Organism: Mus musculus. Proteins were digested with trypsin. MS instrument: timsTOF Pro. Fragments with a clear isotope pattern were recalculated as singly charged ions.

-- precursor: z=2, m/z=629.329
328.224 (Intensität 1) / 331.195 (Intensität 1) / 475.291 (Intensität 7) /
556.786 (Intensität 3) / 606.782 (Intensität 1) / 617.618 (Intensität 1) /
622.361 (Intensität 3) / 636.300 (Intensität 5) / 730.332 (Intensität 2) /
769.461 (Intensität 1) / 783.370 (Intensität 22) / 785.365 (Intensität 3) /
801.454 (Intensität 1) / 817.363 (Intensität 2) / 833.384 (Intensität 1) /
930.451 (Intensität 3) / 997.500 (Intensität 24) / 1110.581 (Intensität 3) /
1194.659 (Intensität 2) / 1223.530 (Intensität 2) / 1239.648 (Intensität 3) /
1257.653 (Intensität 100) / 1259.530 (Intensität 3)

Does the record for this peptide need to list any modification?
Yes. On the peptide: hydroxyisobutyrylation on K3 and oxidation on M6.

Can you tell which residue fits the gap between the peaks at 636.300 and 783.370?
The spacing comes out at 147.070. That corresponds to phenylalanine (F), residue mass 147.068.

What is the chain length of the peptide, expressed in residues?
Residues: 10.

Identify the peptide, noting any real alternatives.
FLK[hydroxyisobutyryl]FGM[Oxidation]TPSK (0.90)

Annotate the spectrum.
331.20 y3, 475.29 b3, 622.36 b4, 636.30 y6, 783.37 y7, 997.50 y8, 1110.58 y9, 1257.65 prec

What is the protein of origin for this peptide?
Transitional endoplasmic reticulum ATPase (Vcp, Q01853), residues 503 to 512.

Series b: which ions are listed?
b3 and b4.

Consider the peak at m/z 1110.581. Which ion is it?
The ion observed at m/z 1110.581 is y9. It represents the last 9 residues (LKFGMTPSK), charge 1+.

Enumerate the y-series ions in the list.
y3, y6, y7, y8 and y9.